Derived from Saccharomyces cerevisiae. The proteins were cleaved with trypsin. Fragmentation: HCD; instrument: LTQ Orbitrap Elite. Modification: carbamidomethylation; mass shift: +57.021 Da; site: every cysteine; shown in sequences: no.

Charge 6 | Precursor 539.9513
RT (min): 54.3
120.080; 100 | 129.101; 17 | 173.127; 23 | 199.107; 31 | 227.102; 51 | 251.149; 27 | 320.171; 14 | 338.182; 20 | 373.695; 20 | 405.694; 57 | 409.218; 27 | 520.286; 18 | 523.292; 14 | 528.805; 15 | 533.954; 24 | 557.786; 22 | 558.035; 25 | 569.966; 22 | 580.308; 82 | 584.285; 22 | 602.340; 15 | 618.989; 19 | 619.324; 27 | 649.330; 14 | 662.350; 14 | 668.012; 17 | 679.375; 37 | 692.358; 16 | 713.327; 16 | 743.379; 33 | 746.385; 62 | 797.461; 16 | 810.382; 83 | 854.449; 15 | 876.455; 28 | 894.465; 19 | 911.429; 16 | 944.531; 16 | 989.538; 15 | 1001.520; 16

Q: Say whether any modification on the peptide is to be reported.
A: Yes. To be listed: oxidation on M26.

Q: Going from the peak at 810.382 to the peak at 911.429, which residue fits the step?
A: The difference is 101.047, which corresponds to threonine (T), residue mass 101.048.

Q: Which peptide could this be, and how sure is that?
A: IHSIEVQSLPEFFTNRIPSKTPEVYM[Oxidation]R
ID confidence: 99%
Could also be: -

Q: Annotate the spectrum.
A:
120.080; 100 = F immonium | 129.101; 17 = none | 173.127; 23 = none | 199.107; 31 = int TP | 227.102; 51 = int PE | 251.149; 27 = b2 | 320.171; 14 = b3-H2O | 338.182; 20 = b3 | 373.695; 20 = y6-CH4SO++ | 405.694; 57 = y6++ | 409.218; 27 = none | 520.286; 18 = y4-CH4SO | 523.292; 14 = none | 528.805; 15 = none | 533.954; 24 = none | 557.786; 22 = none | 558.035; 25 = none | 569.966; 22 = y14+++ | 580.308; 82 = b5 | 584.285; 22 = y4 | 602.340; 15 = none | 618.989; 19 = y15+++ | 619.324; 27 = y15+++ iso1 | 649.330; 14 = y5-CH4SO | 662.350; 14 = none | 668.012; 17 = y16+++ | 679.375; 37 = b6 | 692.358; 16 = none | 713.327; 16 = y5 | 743.379; 33 = y18+++ | 746.385; 62 = y6-CH4SO | 797.461; 16 = none | 810.382; 83 = y6 | 854.449; 15 = y14++ | 876.455; 28 = b8-H2O | 894.465; 19 = b8 | 911.429; 16 = y7 | 944.531; 16 = none | 989.538; 15 = b9-H2O | 1001.520; 16 = y16++

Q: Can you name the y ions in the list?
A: y4, y5, y6, y7, y14, y15, y16 and y18.

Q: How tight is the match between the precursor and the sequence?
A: The deviation from the calculated m/z of 539.9497 is +3.0 ppm.

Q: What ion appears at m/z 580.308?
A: m/z 580.308 is b5: the first 5 residues (IHSIE), charge 1+.

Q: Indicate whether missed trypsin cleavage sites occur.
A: Number missed: 2, directly after R16 and K20.